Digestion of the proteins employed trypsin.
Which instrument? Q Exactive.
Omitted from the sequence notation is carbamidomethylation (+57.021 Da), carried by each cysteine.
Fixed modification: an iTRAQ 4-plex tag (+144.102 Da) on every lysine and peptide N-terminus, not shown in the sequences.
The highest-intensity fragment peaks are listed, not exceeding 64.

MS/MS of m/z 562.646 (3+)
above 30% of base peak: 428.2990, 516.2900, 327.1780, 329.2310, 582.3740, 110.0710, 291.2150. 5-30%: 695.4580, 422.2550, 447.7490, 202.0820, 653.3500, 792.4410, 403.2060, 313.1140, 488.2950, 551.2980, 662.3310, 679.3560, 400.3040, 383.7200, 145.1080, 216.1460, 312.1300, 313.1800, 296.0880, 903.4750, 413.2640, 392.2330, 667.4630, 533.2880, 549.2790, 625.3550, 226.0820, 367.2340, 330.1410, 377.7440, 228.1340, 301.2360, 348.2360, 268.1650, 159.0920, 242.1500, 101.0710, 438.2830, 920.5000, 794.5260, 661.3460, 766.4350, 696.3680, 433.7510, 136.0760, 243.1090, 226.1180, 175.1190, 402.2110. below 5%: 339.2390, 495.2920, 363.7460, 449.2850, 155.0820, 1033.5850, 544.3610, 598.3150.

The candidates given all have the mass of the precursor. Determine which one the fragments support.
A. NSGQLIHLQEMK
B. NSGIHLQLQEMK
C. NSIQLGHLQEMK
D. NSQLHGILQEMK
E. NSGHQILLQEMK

Answer: B

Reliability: very high, 99%
Peak assignments: y1 at 291.2150, y2 at 422.2550, y3 at 551.2980, y4 at 679.3560, y5 at 792.4410, y6 at 920.5000, y7 at 1033.5850, b3 at 403.2060, b4 at 516.2900, b5 at 653.3500, b5++ at 327.1780, b6 at 766.4350, b6++ at 383.7200, b7++ at 447.7490, y3-H2O at 533.2880, y4-H2O at 661.3460, y4-NH3 at 662.3310, y6-NH3 at 903.4750, a4 at 488.2950, a5 at 625.3550, int. LQ at 242.1500, immonium Q at 101.0710, immonium H at 110.0710, tag ion at 145.1080